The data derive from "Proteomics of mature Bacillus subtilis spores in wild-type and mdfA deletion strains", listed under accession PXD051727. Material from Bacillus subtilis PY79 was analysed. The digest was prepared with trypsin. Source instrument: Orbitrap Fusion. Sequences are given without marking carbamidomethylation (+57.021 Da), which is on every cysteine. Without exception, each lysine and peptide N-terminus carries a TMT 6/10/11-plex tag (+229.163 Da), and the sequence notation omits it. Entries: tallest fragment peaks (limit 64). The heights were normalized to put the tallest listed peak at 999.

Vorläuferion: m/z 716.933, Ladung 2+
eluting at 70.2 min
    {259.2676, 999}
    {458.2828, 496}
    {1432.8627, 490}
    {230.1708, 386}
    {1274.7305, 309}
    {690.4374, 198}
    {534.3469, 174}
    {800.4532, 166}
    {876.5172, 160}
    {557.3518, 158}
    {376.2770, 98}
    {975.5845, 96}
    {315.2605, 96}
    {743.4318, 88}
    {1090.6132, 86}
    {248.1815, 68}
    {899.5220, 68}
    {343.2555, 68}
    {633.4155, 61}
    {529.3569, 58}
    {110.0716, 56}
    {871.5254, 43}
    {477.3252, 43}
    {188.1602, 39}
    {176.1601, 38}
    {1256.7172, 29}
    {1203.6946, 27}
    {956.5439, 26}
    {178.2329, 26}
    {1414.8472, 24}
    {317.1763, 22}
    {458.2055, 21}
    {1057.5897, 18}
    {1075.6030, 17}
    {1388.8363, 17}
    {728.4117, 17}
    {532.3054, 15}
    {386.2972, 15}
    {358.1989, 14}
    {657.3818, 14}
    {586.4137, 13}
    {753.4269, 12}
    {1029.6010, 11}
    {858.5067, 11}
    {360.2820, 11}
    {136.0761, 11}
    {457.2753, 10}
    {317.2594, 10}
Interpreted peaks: 376.2770 = y1 | 477.3252 = y2 | 534.3469 = y3 | 633.4155 = y4 | 690.4374 = y5 | 876.5172 = y6 | 975.5845 = y7 | 1090.6132 = y8 | 343.2555 = b1 | 458.2828 = b2 | 557.3518 = b3 | 743.4318 = b4 | 800.4532 = b5 | 899.5220 = b6 | 956.5439 = b7 | 1057.5897 = b8 | 858.5067 = y6-H2O | 315.2605 = a1 | 529.3569 = a3 | 871.5254 = a6 | 1029.6010 = a8 | 1432.8627 = parent | 458.2055 = internal DVWG | 230.1708 = intact tag
Likeliest peptide: IDVWGVGTK [very strong, 99%]
Formula: C61[13C]8H111N13[15N]2O17; Explained intensity: 63%; Backbone bonds with an ion: 8 of 8; Organism: Bacillus subtilis; Precursor neutral mass: 1431.851 Da; Order taken from the database: none